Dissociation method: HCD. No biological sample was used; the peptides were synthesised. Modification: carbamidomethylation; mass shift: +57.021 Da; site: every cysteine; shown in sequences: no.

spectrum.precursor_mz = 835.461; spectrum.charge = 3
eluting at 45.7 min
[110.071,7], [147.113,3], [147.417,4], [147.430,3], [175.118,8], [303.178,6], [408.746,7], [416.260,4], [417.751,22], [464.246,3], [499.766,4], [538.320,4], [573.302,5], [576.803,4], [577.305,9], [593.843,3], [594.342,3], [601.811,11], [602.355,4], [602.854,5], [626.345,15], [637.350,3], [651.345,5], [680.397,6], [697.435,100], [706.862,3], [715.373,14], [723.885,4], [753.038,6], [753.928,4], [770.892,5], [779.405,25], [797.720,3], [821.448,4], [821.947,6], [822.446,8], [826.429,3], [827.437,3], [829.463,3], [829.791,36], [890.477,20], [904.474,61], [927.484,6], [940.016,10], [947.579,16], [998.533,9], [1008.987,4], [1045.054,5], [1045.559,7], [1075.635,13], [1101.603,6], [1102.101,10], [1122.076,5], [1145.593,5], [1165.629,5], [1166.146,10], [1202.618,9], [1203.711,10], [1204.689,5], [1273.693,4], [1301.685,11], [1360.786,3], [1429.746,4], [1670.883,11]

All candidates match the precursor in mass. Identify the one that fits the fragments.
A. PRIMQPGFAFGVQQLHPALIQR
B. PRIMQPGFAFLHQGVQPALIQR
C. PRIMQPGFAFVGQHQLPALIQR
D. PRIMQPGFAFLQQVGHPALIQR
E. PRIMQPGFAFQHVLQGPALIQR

Option: A; peptide: PRIMQPGFAFGVQQLHPALIQR. Matched b and y ions stand at 32 for A, 18 for B, 26 for C, 20 for D and 18 for E.

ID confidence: confident
Peak annotations: 110.071: imm(H) | 175.118: y1 | 303.178: y2 | 416.260: y3 | 417.751: y7++ | 464.246: b8++ | 499.766: b9++ | 538.320: y9++ | 573.302: b10++ | 593.843: y10-NH3++ | 594.342: y10-NH3++ isotope | 601.811: b11++ | 602.355: y10++ | 602.854: y10++ isotope | 626.345: b5 | 651.345: b12++ | 680.397: y12++ | 697.435: y6 | 706.862: b13-NH3++ | 715.373: b13++ | 753.928: y13++ | 770.892: b14-NH3++ | 779.405: b14++ | 827.437: b15-NH3++ | 829.463: prec-H2O+++ | 829.791: prec-NH3+++ | 904.474: b16++ | 927.484: b8 | 940.016: y17++ | 947.579: y8 | 998.533: b9 | 1045.054: b19++ | 1045.559: b19++ isotope | 1075.635: y9 | 1101.603: b20++ | 1102.101: b20++ isotope | 1145.593: b10 | 1165.629: b21++ | 1202.618: b11 | 1203.711: y10 | 1273.693: a12 | 1301.685: b12 | 1429.746: b13 | 1670.883: b15